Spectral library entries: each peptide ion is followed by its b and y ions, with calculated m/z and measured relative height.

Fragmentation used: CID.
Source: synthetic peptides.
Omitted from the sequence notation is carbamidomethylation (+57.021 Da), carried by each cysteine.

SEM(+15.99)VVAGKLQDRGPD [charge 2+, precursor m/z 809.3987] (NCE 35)
364.117 9 b3
400.698 1 y7^2
444.220 19 y4
463.186 10 b4
464.746 4 y8^2
466.250 2 b9^2
528.775 9 y10^2
530.279 4 b10^2
559.247 9 y5
562.254 9 b5
578.309 9 y11^2
587.792 7 b11^2
627.844 5 y12^2
633.291 8 b6
665.843 8 b12^2
687.306 15 y6
690.313 1 b7
694.354 42 b13^2
701.361 26 y13^2
742.880 34 b14^2
765.883 8 y14^2
800.390 100 y7
818.408 4 b8
928.485 14 y8
931.492 9 b9
985.506 52 y9
1056.543 53 y10
1059.550 6 b10
1155.612 22 y11
1174.577 18 b11
1254.680 7 y12
1387.700 2 b13

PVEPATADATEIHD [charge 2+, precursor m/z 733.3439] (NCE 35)
271.104 1 y2
326.171 27 b3
384.188 1 y3
423.224 1 b4
513.230 2 y4
570.762 13 y11^2
595.309 7 b6
614.278 2 y5
635.283 9 y12^2
666.346 6 b7
684.818 1 y13^2
685.315 13 y6
781.373 5 b8
800.342 3 y7
871.379 18 y8
1043.464 4 y10
1082.500 2 b11
1140.517 100 y11
1195.584 3 b12
1269.559 21 y12
1368.628 1 y13

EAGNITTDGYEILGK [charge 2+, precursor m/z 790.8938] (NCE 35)
317.218 8 y3
372.151 2 b4
430.302 5 y4
485.235 9 b5
559.345 7 y5
586.283 3 b6
687.331 2 b7
690.854 4 y13^2
722.408 3 y6
779.430 15 y7
802.358 2 b8
894.457 20 y8
995.504 37 y9
1022.443 2 b10
1096.552 100 y10
1151.485 3 b11
1209.636 14 y11
1264.569 6 b12
1323.679 2 y12
1377.653 7 b13
1380.701 3 y13

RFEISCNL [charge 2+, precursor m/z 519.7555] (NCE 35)
246.145 21 y2
304.177 4 b2
317.171 9 b5^2
397.187 5 b6^2
406.175 21 y3
433.219 28 b3
454.208 63 b7^2
493.208 63 y4
546.303 100 b4
606.292 16 y5
633.336 37 b5
735.334 4 y6
793.366 42 b6
907.409 39 b7

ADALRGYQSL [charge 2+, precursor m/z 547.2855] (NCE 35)
187.071 2 b2
219.134 35 y2
258.108 5 b3
347.193 10 y3
371.193 6 b4
374.193 1 b7^2
418.735 2 y7^2
438.222 20 b8^2
454.253 16 y8^2
481.738 70 b9^2
510.256 6 y4
511.767 8 y9^2
527.294 21 b5
567.277 7 y5
584.315 5 b6
723.378 17 y6
747.378 35 b7
836.462 7 y7
875.437 100 b8
907.500 4 y8
962.469 9 b9

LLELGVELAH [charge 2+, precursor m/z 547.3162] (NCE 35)
227.114 31 y2
340.198 8 y3
356.218 31 b3
469.241 58 y4
490.774 6 y9^2
526.324 23 b5
568.309 28 y5
625.330 100 y6
738.414 45 y7
754.435 6 b7
867.457 84 y8
938.556 4 b9
980.541 3 y9

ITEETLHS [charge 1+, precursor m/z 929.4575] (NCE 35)
356.193 4 y3
457.241 8 y4
574.272 11 b5
586.283 3 y5
687.356 13 b6
715.326 5 y6
816.373 6 y7
824.415 100 b7

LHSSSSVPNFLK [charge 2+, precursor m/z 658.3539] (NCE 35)
251.150 42 b2
260.197 2 y2
338.182 9 b3
407.265 3 y3
425.214 2 b4
512.246 3 b5
528.759 3 b10^2
585.301 2 b11^2
599.278 4 b6
601.812 29 y11^2
618.361 40 y5
698.347 19 b7
717.429 5 y6
795.400 2 b8
804.461 8 y7
891.493 11 y8
909.442 2 b9
978.525 30 y9
1056.511 5 b10
1065.557 100 y10
1169.595 5 b11

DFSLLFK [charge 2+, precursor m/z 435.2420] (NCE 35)
147.113 2 y1
263.103 28 b2
294.181 9 y2
350.135 5 b3
377.729 4 y6^2
407.265 12 y3
463.219 1 b4
520.349 8 y4
576.303 5 b5
607.381 100 y5
723.371 3 b6

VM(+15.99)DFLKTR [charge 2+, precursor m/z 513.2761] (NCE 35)
175.119 13 y1
247.111 14 b2
259.176 1 y4^2
276.167 19 y2
332.711 5 y5^2
362.138 19 b3
375.696 1 b6^2
390.224 19 y6^2
404.262 28 y3
426.220 2 b7^2
463.742 90 y7^2
517.346 7 y4
622.291 10 b5
664.414 36 y5
750.385 2 b6
779.441 100 y6
851.433 24 b7
926.476 3 y7

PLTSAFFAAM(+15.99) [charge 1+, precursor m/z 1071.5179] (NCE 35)
312.192 3 b3
399.224 2 b4
455.196 5 y4
470.261 5 b5
602.264 14 y5
617.329 27 b6
673.301 4 y6
760.333 6 y7
764.398 37 b7
835.435 66 b8
861.381 11 y8
906.472 100 b9